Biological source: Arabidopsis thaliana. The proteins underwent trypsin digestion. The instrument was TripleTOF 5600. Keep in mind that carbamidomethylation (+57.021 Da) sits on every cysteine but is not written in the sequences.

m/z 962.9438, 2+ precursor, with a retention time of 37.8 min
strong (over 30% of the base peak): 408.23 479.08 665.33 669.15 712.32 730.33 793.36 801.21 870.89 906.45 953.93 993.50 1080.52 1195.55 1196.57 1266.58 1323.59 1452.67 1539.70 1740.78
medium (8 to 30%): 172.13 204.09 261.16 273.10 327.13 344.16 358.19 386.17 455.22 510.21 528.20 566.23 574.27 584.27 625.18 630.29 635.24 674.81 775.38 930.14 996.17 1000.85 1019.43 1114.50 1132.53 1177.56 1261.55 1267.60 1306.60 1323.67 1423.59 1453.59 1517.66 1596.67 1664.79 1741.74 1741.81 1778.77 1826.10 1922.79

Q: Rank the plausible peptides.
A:
  AIGSGSEGADSSLQEQFNK [99%]

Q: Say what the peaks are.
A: 665.33 y5 | 993.50 y8 | 1080.52 y9 | 1195.55 y10 | 1266.58 y11 | 1452.67 y13 | 1539.70 y14 | 1740.78 y17 | 870.89 y17 2+ | 730.33 b9 | 1019.43 b12 | 1132.53 b13 | 1517.66 b16 | 1778.77 b18 | 775.38 y6-H2O | 1177.56 y10-H2O | 1306.60 y12-NH3 | 455.22 b6-H2O | 584.27 b7-H2O | 712.32 b9-H2O | 1114.50 b13-H2O | 953.93 prec-H2O 2+ | 386.17 QEQ internal

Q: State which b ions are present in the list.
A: b9, b12, b13, b16 and b18.